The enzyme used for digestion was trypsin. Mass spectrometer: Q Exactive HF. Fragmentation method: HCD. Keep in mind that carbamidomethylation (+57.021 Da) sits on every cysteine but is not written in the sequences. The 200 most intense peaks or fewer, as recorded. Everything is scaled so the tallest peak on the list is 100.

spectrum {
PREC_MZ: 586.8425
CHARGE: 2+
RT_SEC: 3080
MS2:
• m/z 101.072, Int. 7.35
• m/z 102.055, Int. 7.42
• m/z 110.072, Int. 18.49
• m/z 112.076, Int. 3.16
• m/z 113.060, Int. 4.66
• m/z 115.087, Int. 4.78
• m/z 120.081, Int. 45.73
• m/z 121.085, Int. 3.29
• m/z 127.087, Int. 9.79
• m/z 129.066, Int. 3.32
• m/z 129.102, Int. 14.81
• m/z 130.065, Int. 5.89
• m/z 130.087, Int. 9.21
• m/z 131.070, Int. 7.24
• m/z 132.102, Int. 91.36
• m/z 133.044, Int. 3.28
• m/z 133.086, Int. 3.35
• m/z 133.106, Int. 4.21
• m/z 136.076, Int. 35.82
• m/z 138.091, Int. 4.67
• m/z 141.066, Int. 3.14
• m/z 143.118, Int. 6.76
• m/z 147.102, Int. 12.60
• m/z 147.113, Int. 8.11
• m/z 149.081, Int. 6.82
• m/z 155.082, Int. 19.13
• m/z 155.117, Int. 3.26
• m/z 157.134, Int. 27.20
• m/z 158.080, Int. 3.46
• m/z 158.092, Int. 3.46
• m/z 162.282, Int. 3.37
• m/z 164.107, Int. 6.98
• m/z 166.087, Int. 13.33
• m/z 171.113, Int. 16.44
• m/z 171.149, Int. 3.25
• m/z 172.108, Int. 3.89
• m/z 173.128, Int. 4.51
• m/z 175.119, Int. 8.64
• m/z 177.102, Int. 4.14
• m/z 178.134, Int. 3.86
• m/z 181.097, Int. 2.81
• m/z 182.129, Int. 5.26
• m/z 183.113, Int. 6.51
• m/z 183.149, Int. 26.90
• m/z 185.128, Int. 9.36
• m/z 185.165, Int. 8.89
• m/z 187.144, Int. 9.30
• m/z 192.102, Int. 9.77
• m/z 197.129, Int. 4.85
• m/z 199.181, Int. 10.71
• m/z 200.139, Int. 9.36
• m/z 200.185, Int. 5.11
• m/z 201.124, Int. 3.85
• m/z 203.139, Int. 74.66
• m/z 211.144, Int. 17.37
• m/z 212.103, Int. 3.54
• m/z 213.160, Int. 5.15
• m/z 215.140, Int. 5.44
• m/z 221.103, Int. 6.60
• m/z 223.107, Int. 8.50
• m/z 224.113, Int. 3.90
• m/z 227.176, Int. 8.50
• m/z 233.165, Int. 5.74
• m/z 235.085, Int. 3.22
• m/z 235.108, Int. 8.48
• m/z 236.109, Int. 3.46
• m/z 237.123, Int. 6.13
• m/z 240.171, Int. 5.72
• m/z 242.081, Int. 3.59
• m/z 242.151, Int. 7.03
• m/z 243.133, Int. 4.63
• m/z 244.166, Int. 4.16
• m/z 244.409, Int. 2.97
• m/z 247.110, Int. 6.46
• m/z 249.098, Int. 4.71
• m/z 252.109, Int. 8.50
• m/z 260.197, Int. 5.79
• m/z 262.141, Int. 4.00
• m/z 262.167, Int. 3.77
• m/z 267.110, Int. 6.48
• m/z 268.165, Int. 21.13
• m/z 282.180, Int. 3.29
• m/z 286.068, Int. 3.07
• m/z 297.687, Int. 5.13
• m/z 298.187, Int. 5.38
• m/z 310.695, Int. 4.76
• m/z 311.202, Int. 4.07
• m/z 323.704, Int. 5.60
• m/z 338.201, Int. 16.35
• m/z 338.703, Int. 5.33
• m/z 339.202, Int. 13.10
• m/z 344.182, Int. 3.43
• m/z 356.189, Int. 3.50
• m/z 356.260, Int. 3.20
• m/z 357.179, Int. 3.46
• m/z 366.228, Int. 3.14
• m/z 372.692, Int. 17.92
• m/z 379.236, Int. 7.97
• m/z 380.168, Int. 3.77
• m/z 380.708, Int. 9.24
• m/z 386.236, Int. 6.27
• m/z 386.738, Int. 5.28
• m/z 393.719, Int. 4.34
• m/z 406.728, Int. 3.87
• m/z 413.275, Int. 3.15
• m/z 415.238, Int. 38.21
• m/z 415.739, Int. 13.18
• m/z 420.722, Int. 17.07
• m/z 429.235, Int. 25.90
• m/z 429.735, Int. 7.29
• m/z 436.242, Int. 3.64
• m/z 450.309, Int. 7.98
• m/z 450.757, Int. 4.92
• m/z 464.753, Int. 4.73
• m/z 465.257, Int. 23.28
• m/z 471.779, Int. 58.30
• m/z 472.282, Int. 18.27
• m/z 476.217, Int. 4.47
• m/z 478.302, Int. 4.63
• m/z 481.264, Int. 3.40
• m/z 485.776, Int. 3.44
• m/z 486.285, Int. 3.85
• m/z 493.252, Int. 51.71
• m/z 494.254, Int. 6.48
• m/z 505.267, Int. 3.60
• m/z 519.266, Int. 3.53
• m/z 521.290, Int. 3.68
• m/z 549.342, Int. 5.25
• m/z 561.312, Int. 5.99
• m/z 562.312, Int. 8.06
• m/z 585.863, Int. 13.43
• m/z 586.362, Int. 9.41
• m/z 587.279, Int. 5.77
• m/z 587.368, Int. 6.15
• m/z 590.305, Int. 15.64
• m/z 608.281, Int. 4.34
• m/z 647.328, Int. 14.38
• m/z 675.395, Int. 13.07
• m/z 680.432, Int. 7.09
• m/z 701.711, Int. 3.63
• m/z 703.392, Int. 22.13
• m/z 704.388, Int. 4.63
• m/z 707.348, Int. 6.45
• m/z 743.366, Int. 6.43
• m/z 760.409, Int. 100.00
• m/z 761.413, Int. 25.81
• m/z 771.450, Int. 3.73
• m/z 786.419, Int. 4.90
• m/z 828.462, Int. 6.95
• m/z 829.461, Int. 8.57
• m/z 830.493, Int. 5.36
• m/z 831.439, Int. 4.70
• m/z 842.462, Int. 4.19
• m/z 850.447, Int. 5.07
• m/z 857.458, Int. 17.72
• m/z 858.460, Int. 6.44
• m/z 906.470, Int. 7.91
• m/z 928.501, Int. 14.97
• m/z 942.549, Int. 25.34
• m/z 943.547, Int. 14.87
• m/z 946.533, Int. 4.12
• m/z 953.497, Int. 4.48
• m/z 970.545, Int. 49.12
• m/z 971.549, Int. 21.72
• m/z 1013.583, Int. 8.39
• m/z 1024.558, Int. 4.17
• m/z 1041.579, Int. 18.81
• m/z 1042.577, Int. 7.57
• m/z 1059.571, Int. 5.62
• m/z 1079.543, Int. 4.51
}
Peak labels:
* 132.102 = y1+ +L
* 203.139 = y2+ +A
* 413.275 = y4+ +PL
* 680.432 = y7+ +PIG
* 171.113 = b2+ +LG
* 242.151 = b3+ +A
* 356.189 = b4+ +N
* 493.252 = b5+ +H
* 590.305 = b6+ +P
* 703.392 = b7+ +I
* 760.409 = b8+ +G
* 380.708 = b8++
* 857.458 = b9+ +P
* 429.235 = b9++
* 970.545 = b10+ +L
* 485.776 = b10++
* 1041.579 = b11+ +A
* 521.290 = b11++
* 185.128 = y2-H2O+
* 420.722 = b9-NH3++
* 1024.558 = b11-NH3+
* 143.118 = a2+
* 465.257 = a5+
* 562.312 = a6+
* 675.395 = a7+
* 942.549 = a10+
* 1013.583 = a11+
* 268.165 = PIG internal
* 282.180 = PLA internal
* 339.202 = GPLA internal
* 380.168 = GANH internal
* 478.302 = PIGPL internal
* 549.342 = PIGPLA internal
* 110.072 = imm(H)
* 133.106 = y1+ iso1
* 429.735 = b9++ iso1
* 494.254 = b5+ iso1
* 761.413 = b8+ iso1
* 858.460 = b9+ iso1
* 943.547 = a10+ iso1
* 971.549 = b10+ iso1
* 1042.577 = b11+ iso1
Peptide call: LGANHPIGPLAL 0.99
Chemical formula: C54H89N15O14
Error: -0.8 ppm
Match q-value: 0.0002
Measured neutral mass: 1171.670 Da
Cleavage: one end was not made by the enzyme
Residues the ladder does not order: L1-G2